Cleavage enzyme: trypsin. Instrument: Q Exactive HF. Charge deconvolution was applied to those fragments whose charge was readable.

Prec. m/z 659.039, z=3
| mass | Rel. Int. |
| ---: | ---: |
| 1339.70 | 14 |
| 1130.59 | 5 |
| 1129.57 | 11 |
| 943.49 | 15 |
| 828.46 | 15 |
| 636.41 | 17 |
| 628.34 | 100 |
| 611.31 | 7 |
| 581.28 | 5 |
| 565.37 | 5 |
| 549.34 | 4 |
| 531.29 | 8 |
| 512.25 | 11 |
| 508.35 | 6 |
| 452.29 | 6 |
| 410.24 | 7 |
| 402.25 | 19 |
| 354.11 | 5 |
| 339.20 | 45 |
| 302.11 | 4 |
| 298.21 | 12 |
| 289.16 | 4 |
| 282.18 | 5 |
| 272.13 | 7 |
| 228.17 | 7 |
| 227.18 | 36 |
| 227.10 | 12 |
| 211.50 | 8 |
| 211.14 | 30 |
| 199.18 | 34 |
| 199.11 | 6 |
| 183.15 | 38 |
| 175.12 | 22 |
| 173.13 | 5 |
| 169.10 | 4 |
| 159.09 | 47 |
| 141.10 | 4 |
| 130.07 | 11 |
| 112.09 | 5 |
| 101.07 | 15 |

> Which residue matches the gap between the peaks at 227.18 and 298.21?
The gap amounts to 71.03; the matching residue is alanine (A) at residue mass 71.04.

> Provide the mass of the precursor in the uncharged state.
(m/z − 1.00728) × 3 = 1974.095 Da.

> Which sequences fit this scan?
ILAPLQPLWDSLPELNR
Confidence: very strong

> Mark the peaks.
[(101.07, "Q immonium"), (112.09, "R-17 immonium"), (141.10, "int. AP-28"), (159.09, "W immonium"), (169.10, "int. AP"), (175.12, "y1"), (183.15, "int. PL-28"), (199.11, "int. PE-28"), (199.18, "a2"), (211.14, "int. PL"), (227.10, "int. PE"), (227.18, "b2"), (272.13, "y2-17"), (289.16, "y2"), (298.21, "b3"), (302.11, "int. WD"), (339.20, "int. PLQ"), (402.25, "y3"), (410.24, "int. APLQ"), (452.29, "int. LQPL"), (508.35, "b5"), (512.25, "int. PLWD"), (531.29, "y4"), (549.34, "int. PLQPL"), (611.31, "y5-17"), (628.34, "y5"), (636.41, "b6"), (828.46, "y7"), (943.49, "y8"), (1129.57, "y9"), (1339.70, "y11")]

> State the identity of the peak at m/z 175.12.
m/z: 175.12 | Ion: y1 | Description: the last residue (R), charge 1+

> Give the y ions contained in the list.
y1, y2, y3, y4, y5, y7, y8, y9 and y11.